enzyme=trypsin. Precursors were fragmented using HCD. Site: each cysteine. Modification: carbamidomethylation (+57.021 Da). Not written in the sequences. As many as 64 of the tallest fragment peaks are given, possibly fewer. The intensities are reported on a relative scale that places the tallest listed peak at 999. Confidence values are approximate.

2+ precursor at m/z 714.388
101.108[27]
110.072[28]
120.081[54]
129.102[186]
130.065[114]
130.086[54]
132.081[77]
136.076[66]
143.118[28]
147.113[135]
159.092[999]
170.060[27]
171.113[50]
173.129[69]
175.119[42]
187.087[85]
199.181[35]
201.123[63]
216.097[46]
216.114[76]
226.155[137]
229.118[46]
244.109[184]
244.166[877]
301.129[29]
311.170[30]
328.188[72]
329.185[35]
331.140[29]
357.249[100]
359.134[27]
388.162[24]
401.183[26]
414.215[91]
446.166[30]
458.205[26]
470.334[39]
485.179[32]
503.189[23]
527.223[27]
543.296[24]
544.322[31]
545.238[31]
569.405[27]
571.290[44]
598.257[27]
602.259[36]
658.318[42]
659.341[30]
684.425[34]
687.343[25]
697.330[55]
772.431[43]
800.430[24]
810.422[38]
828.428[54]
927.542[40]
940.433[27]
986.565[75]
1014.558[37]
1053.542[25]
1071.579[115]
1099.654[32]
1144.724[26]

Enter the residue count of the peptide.
It has 13 residues.

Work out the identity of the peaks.
147.113 → y1+
244.166 → y2+
357.249 → y3+
470.334 → y4+
569.405 → y5+
684.425 → y6+
927.542 → y8+
1014.558 → y9+
1071.579 → y10+
171.113 → b2+
414.215 → b4+
129.102 → y1-H2O+
130.086 → y1-NH3+
226.155 → y2-H2O+
940.433 → b9-H2O+
143.118 → a2+
216.114 → internal GW-CO
244.109 → internal GW
301.129 → internal GWG
328.188 → internal DVL
331.140 → internal WGS
359.134 → internal GWD
388.162 → internal GWGS
401.183 → internal WDV
446.166 → internal SGWD
458.205 → internal GWDV
101.108 → imm(K)
159.092 → imm(W)

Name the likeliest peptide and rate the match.
LGWGSGWDVLIPK [high, 99%]

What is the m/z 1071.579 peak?
m/z 1071.579 corresponds to y10+, i.e. the last 10 residues (GSGWDVLIPK), charge 1+.

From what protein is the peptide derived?
Processing of 1, ribonuclease P/MRP family, (S. cerevisiae) (Pop1, Q8K205), residues 642 to 654.